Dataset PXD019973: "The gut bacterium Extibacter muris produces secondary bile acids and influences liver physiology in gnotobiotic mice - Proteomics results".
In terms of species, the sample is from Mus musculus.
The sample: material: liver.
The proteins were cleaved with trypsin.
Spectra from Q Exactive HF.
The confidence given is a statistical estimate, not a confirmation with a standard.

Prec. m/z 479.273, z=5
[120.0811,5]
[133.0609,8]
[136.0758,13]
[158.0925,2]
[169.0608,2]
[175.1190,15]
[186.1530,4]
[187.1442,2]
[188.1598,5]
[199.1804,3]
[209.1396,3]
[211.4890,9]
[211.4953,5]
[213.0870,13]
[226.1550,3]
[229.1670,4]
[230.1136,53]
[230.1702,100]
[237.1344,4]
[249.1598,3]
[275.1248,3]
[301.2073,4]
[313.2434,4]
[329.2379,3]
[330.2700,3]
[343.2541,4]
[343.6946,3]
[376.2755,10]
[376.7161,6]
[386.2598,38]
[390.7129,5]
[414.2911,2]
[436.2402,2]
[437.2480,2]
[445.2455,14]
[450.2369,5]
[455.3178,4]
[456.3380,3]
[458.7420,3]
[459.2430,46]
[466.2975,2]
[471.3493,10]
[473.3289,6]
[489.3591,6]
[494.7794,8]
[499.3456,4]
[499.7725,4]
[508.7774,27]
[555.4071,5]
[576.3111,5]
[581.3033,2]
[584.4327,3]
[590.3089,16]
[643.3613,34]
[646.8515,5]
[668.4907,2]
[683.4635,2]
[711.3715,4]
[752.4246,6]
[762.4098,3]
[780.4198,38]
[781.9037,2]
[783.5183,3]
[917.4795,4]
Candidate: (+229.16)-ALNDHHVYLEGTLLK(+229.16)PN (confidence 99%)
Modified residues: a TMT 6/10/11-plex tag on the N-terminus and a TMT 6/10/11-plex tag on K15 | Calculated mass: 2391.3316 Da | Cleavages seen: 11 of 16 | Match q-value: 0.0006 | Peptide ends: one end was not made by the enzyme | Order not fixed by the main ion series: N3-D4, G11-K15
Peaks accounted for:
- cleaved tag, 230.17
- y2, 230.11
- b6++, 459.24
- b5, 780.42
- b4, 643.36
- b7++, 508.78
- b8++, 590.31
- imm. Y, 136.08
- y2-NH3, 213.09
- int LK(+229.16), 471.35
- y1, 133.06
- a5, 752.42
- b6-H2O++, 450.24
- b5++, 390.71
- b9++, 646.85
- b7-H2O++, 499.77
- int K(+229.16)P, 455.32
- b1, 301.21
- b10++, 711.37
- int HV, 237.13
- b6, 917.48
- int LLK(+229.16), 584.43
- b5-H2O, 762.41
- int HV-CO, 209.14
- int HH, 275.12
- b8-H2O++, 581.30
- b2, 414.29